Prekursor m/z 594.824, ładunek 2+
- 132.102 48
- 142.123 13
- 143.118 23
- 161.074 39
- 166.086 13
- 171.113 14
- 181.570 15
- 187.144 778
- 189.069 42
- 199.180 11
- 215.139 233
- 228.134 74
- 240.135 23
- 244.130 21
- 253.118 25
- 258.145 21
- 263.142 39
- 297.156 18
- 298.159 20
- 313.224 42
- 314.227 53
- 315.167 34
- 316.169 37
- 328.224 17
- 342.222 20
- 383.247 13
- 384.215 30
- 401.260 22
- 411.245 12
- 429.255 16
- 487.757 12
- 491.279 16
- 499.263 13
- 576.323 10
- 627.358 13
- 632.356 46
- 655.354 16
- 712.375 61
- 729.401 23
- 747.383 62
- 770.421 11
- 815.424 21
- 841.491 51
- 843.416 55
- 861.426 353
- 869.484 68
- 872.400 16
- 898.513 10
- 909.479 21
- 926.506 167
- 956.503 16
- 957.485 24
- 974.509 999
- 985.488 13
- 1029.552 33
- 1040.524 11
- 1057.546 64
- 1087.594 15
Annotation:
m/z 132.102: y1
m/z 161.074: GM-CO internal
m/z 187.144: a2
m/z 189.069: GM internal
m/z 215.139: b2
m/z 228.134: LN internal
m/z 263.142: y2
m/z 328.224: b3
m/z 487.757: y9++
m/z 499.263: LNDR internal
m/z 632.356: y6
m/z 747.383: y7
m/z 770.421: b7
m/z 841.491: a8
m/z 843.416: y8-H2O
m/z 861.426: y8
m/z 869.484: b8
m/z 898.513: a9
m/z 909.479: b9-NH3
m/z 926.506: b9
m/z 956.503: y9-H2O
m/z 957.485: y9-NH3
m/z 974.509: y9
m/z 1029.552: a10
m/z 1040.524: b10-NH3
m/z 1057.546: b10
m/z 1087.594: y10
Candidate: TILNDRGVGML
Reliability: firm
Runners-up: none
Modified residues: none | Molecular formula: C50H89N15O16S | Theoretical neutral mass: 1187.6332 Da | Explained intensity: 83% | Bonds covered: 9 of 10 | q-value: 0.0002 | Protein: Nck-associated protein 1 (NCKAP1, Q9Y2A7) | Location: 18-28 | Organism: Homo sapiens | Precursor neutral mass: 1187.633 Da

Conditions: Origin (species): Homo sapiens. Digestion enzyme: chymotrypsin. MS/MS on Orbitrap Eclipse, fragmentation by HCD.